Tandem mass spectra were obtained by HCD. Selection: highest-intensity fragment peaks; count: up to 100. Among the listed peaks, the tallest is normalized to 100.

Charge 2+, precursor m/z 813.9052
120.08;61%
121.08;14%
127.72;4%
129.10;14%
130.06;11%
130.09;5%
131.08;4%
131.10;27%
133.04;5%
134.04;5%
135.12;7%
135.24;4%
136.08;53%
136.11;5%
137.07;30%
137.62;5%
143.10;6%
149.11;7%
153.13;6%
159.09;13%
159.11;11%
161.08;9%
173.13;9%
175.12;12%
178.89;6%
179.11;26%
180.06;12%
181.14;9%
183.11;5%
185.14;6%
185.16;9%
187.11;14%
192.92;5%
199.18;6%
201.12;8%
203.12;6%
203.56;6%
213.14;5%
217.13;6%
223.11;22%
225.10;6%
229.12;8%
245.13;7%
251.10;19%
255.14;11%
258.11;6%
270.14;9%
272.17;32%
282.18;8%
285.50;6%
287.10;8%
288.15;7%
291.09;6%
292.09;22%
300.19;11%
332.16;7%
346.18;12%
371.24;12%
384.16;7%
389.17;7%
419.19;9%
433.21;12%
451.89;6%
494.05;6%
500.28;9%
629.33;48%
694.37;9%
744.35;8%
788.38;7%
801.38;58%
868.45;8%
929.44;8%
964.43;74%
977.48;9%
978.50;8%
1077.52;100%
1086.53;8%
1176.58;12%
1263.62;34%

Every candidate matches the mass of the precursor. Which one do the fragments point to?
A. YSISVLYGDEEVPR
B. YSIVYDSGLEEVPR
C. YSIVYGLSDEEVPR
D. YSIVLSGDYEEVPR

Choice A (YSISVLYGDEEVPR). b and y ions matched in the spectrum: 12 for A, 7 for B, 8 for C and 8 for D.

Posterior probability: 0.99
Marked peaks:
136.08	imm Y
159.11	int. SV-CO
173.13	int. SI-CO
175.12	y1
183.11	int. SI-H2O
187.11	int. SV
201.12	int. SI
223.11	a2
229.12	int. EV
251.10	b2
255.14	y2-NH3
270.14	int. SIS-H2O
272.17	y2
282.18	int. ISV-H2O
288.15	int. SIS
300.19	int. ISV
346.18	b3-H2O
371.24	y3
433.21	b4-H2O
500.28	y4
629.33	y5
744.35	y6
801.38	y7
964.43	y8
1077.52	y9
1176.58	y10
1263.62	y11